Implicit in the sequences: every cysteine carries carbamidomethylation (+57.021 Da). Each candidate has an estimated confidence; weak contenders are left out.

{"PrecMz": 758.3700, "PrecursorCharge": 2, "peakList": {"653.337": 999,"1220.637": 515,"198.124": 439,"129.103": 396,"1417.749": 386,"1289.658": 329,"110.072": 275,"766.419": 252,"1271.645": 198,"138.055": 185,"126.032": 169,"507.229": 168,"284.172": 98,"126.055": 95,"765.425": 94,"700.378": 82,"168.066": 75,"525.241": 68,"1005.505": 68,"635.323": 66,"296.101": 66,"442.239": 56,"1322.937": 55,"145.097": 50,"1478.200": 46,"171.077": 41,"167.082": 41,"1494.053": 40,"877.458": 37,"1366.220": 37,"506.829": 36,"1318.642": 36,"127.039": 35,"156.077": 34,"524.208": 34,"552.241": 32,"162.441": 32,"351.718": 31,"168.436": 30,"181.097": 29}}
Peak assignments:
  284.172 y2 +HK
  442.239 y4 +TG
  653.337 y6 +PN
  766.419 y7 +L
  1220.637 y11
  296.101 b2 +KS[+79.9663]
  129.103 y1-H2O
  635.323 y6-H2O
  877.458 y8-NH3
  1005.505 y9-NH3
  1289.658 y12-H3PO4
  198.124 b2-H3PO4
  765.425 b7-H3PO4
  1271.645 b12-H3PO4
  507.229 internal PNTGH
  110.072 imm H
Rank 1: KS[+79.9663]PTQQLPNTGHK
Posterior probability: 99%
Mods: phosphorylation on S2
Mass error: +0.8 ppm
Intensity explained: 70%
Cleavages seen: 5 of 12
Source protein: SCD domain-containing protein (A0A913YTU2)
Species: Exaiptasia diaphana
Precursor neutral mass: 1514.725 Da
Order taken from the database: K1-S2, P3-Q6, P8-N9, T10-G11, H12-K13

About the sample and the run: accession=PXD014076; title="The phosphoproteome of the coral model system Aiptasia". This one is from Exaiptasia diaphana. Sample details: material: whole anemones; extract: TiO2 phosphopeptide enrichment after high pH fractionation. The sample was digested using trypsin. Fragment m/z values are singly charged equivalents where a charge could be assigned, and as recorded otherwise.